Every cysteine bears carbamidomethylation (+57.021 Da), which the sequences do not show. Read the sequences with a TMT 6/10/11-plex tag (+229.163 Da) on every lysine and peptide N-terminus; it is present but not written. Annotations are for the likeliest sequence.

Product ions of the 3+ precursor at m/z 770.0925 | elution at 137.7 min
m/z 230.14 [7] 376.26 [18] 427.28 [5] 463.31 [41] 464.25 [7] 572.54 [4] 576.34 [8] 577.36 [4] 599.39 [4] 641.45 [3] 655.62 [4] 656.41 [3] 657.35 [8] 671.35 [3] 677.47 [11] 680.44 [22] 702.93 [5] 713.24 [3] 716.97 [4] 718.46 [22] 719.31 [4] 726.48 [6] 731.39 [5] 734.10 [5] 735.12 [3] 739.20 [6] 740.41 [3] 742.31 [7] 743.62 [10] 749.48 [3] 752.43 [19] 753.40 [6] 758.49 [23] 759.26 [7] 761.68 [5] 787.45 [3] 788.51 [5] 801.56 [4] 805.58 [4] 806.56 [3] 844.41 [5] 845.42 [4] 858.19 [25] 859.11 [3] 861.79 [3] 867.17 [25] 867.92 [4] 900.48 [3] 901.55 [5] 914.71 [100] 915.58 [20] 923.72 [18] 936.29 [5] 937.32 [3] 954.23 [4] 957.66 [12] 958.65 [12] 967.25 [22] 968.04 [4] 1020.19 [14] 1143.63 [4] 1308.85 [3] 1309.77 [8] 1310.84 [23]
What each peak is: 376.26 is y1; 463.31 is y2; 464.25 is y2 13C; 576.34 is y3; 577.36 is y3 13C; 677.47 is y4; 731.39 is b4; 743.62 is b11-H2O++; 752.43 is b11++; 787.45 is y5-H2O; 788.51 is y5-NH3; 805.58 is y5; 844.41 is b5; 858.19 is b13-H2O++; 867.17 is b13++; 900.48 is y6-H2O; 901.55 is y6-NH3; 914.71 is b14-H2O++; 923.72 is b14++; 957.66 is b6; 967.25 is b15++; 1143.63 is b8
Proposed peptide: DWSILLGECSLQTISK (0.90)
Mods: only the fixed ones
Theoretical neutral mass: 2307.2550 Da
Precursor mass error: +0.3 ppm
Share of listed intensity explained: 55%
Bonds covered: 9 of 15
Protein match: Mediator of RNA polymerase II transcription subunit 13-like (MED13L, Q71F56)
Location: 1911-1926
Species: Homo sapiens
Precursor neutral mass: 2307.256 Da
Order not fixed by the main ion series: D1-I4, G7-E8, C9-L11

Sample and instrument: The sample under study is from Homo sapiens. Sample details: fraction: 2. Cleaved with trypsin. Precursors were fragmented using CID; instrument: Orbitrap Fusion Lumos. Fragment masses are of low resolution, good to about 0.5 m/z.